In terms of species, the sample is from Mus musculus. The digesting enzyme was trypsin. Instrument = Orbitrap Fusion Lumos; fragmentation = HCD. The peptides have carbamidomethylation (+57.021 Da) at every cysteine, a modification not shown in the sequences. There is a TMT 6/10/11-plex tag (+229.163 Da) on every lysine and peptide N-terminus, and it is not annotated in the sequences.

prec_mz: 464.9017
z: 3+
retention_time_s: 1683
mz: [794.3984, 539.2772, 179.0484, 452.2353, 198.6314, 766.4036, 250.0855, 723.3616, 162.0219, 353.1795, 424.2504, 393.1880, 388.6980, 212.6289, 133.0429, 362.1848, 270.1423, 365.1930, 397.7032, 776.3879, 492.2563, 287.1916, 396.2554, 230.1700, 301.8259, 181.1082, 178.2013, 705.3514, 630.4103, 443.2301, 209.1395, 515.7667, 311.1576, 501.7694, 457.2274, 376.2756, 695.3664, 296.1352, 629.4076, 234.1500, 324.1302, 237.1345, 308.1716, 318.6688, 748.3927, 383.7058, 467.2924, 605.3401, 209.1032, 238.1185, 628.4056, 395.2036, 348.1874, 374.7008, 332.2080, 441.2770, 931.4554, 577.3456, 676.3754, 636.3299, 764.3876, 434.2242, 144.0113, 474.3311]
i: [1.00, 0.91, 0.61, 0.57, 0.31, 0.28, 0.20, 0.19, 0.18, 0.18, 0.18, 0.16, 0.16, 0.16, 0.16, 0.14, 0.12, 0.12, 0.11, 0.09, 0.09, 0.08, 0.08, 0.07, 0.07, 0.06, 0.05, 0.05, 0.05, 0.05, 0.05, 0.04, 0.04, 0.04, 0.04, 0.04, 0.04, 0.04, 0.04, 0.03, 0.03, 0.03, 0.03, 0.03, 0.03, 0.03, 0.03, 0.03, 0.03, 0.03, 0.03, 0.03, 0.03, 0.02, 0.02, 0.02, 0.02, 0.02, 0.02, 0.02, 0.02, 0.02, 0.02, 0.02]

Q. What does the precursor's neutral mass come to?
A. Evaluating 3 × (m/z − 1.00728) gives 1391.683 Da.

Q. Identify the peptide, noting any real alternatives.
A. GHDPSAHVLAC (very high)

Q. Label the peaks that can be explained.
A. 179.0484 (y1), 250.0855 (y2), 287.1916 (b1), 424.2504 (b2), 212.6289 (b2++), 539.2772 (b3), 270.1423 (b3++), 636.3299 (b4), 318.6688 (b4++), 723.3616 (b5), 362.1848 (b5++), 794.3984 (b6), 397.7032 (b6++), 931.4554 (b7), 515.7667 (b8++), 705.3514 (b5-H2O), 353.1795 (b5-H2O++), 776.3879 (b6-H2O), 388.6980 (b6-H2O++), 457.2274 (b7-H2O++), 396.2554 (a2), 695.3664 (a5), 766.4036 (a6), 181.1082 (internal AH-CO), 209.1032 (internal AH), 209.1395 (internal HV-CO), 237.1345 (internal HV), 296.1352 (internal SAH), 308.1716 (internal AHV), 393.1880 (internal PSAH), 395.2036 (internal SAHV), 492.2563 (internal PSAHV), 605.3401 (internal PSAHVL), 133.0429 (C(cam) immonium), 230.1700 (cleaved tag)

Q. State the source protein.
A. 5-oxoprolinase (Oplah, Q8K010), residues 477 to 487.

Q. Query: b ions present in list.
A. b1, b2, b3, b4, b5, b6, b7 and b8.

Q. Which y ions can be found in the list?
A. y1 and y2.